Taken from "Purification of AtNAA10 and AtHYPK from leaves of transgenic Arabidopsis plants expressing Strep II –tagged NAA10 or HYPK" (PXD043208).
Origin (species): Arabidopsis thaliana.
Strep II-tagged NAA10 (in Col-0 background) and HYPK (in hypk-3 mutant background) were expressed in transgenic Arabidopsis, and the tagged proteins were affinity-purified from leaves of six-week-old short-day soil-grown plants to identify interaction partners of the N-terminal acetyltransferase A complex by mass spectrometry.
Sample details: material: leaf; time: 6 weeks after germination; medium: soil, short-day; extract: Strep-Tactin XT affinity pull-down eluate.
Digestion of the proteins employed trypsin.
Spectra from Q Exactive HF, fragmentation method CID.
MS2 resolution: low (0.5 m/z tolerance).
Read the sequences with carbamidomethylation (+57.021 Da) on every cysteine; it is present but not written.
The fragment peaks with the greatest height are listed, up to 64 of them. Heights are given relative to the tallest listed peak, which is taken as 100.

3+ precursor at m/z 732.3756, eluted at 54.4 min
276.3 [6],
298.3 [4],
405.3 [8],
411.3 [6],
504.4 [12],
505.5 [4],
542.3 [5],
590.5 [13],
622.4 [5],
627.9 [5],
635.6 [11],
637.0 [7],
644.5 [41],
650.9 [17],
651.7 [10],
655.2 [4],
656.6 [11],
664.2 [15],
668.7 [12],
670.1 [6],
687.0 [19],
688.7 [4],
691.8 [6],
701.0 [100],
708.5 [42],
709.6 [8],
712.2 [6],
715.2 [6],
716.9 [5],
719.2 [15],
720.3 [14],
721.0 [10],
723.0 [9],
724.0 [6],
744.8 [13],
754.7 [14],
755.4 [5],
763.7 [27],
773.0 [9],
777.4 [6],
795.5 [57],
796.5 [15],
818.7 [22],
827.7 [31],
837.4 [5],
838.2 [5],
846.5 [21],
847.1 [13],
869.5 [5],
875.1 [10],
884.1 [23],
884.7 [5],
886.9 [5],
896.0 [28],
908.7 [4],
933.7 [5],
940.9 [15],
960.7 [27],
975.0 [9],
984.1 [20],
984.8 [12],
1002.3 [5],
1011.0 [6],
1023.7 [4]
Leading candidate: DLSLLQAQM(+15.99)RDLSGFVETR
Certainty: very high, 99%
Matched intensity: 74%
Bonds covered: 16 of 18
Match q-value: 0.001
Measured neutral mass: 2194.105 Da
Fragment annotation: 276.3: y2; 298.3: b3-H2O; 405.3: y3; 411.3: b4-H2O; 504.4: y4; 505.5: y4 M+1; 542.3: b5; 590.5: y10++; 635.6: b11-H2O++; 644.5: b11++; 656.6: y17+++; 664.2: y11++; 701.0: b12++; 708.5: y6; 709.6: y6 M+1; 719.2: y12-H2O++; 744.8: b13++; 754.7: y13-H2O++; 763.7: y13++; 773.0: b14++; 777.4: y7-H2O; 795.5: y7; 796.5: y7 M+1; 818.7: y14-H2O++; 827.7: y14++; 846.5: b15++; 869.5: b8; 884.1: y15++; 896.0: b16++; 908.7: y8; 940.9: y16++; 960.7: b17++; 984.1: y17++; 1011.0: b18++; 1023.7: y9